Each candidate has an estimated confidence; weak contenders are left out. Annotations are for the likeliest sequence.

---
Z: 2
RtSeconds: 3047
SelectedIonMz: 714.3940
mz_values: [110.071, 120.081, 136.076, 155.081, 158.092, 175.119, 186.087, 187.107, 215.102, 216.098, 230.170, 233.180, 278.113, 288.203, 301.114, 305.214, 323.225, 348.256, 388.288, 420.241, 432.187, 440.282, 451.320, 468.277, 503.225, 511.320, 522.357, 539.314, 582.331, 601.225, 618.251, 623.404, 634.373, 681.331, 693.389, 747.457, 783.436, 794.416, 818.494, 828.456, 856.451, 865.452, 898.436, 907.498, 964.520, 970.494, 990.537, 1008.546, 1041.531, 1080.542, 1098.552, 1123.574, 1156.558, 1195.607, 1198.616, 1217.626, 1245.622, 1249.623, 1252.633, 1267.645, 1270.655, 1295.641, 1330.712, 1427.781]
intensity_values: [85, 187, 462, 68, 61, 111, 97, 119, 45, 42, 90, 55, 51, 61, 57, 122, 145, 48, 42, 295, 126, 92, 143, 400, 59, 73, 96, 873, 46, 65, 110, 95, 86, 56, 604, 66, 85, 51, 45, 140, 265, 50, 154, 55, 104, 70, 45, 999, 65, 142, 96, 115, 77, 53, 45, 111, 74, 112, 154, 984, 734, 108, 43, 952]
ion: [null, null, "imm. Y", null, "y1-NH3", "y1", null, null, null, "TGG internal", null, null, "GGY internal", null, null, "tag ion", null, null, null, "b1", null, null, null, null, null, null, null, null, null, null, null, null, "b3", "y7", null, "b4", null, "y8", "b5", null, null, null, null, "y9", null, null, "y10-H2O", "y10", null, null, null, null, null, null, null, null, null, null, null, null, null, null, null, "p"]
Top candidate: (+304.21)-N(+0.98)TIIATGGYGR (confidence 0.99)
Modified residues: a TMTpro tag on the N-terminus and deamidation on N1 | Calculated mass: 1426.7741 Da | Mass error: -0.4 ppm | Share of listed intensity explained: 31% | Bonds covered: 6 of 10 | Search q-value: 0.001 | Protein match: Succinate dehydrogenase [ubiquinone] flavoprotein subunit, mitochondrial (Sdha, Q920L2) | Protein positions: 243-253 | Organism: Rattus norvegicus | Measured neutral mass: 1426.773 Da | Stretches of unproven order: T6-G10

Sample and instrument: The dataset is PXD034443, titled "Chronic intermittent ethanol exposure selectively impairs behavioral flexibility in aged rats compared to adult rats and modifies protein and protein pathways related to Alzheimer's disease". In terms of species, the sample is from Rattus norvegicus. Sample conditions: material: hippocampus; time: aged (70 weeks old at start); tmt mix: ethanol gavage and water gavage rats; fraction: 23. Digest: trypsin. MS/MS acquired on Q Exactive HF.